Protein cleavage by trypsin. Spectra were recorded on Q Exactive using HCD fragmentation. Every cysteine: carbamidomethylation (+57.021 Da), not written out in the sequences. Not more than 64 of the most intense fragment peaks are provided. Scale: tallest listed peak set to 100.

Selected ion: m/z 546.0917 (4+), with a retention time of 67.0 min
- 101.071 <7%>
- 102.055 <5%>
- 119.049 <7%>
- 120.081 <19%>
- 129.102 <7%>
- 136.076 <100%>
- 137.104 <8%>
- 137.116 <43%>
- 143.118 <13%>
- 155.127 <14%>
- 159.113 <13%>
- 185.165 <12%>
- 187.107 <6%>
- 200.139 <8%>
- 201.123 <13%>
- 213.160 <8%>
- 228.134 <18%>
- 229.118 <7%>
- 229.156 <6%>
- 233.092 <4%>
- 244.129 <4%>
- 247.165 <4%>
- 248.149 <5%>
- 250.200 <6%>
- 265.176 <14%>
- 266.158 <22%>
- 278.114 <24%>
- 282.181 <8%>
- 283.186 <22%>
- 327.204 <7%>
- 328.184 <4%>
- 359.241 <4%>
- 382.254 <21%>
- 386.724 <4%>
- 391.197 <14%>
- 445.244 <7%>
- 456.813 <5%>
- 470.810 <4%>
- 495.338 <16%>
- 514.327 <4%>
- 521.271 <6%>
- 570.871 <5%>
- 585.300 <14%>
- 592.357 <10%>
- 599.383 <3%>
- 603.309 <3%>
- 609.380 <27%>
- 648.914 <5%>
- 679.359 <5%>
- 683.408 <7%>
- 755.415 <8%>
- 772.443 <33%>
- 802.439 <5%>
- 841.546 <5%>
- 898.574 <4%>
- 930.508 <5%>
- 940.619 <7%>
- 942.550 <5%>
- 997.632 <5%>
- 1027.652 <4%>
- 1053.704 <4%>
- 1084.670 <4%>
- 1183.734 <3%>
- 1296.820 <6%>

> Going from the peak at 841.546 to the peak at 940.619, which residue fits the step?
They sit 99.073 apart, and that matches valine (V) (residue mass 99.068).

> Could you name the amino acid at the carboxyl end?
K, that is, lysine.

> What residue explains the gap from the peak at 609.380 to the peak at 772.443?
Measured gap 163.063 versus residue mass 163.063: a match to tyrosine (Y).

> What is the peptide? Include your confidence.
- LK(+8)LNK(+8)DIVISVGIYNLVQK(+8) (confident)

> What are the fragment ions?
101.071	Q immonium
136.076	Y immonium
137.116	y1-H2O
155.127	y1
159.113	int SV-CO
185.165	int IV-CO
187.107	int SV
200.139	int LN-CO
201.123	int IS
213.160	int IV
228.134	int LN
229.118	int DI
244.129	int SVG
250.200	b2
265.176	y2-H2O
266.158	y2-NH3
278.114	int YN
283.186	y2
327.204	int NLV
328.184	int DIV
382.254	y3
386.724	y6++
391.197	int IYN
470.810	b8++
495.338	y4
570.871	b10++
592.357	y5-NH3
609.380	y5
648.914	b12++
755.415	y6-NH3
772.443	y6
841.546	b7
940.619	b8
942.550	y8
1053.704	b9
1296.820	b12

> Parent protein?
X-ray repair cross-complementing protein 6 (XRCC6, P12956), residues 261 to 279.